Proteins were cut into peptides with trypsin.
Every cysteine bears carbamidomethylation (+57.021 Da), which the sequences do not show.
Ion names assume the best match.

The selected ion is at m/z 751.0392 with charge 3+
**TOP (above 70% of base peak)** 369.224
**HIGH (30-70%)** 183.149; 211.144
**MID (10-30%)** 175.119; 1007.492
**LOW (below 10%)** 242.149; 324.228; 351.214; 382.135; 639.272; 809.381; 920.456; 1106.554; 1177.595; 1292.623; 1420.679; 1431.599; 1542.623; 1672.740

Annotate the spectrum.
y1 at 175.119; a2 at 183.149; b2 at 211.144; int(IQ) at 242.149; b3 at 324.228; y3-H2O at 351.214; y3 at 369.224; int(HED) at 382.135; y8 at 920.456; y9 at 1007.492; y10 at 1106.554; y11 at 1177.595; y12 at 1292.623; y14 at 1420.679

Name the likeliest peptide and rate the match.
PIIQSEYGADAVSGLHEDPPR, probability 99%

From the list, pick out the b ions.
b2 and b3.

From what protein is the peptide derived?
Beta-glucuronidase (Gusb, P06760), residues 531 to 551.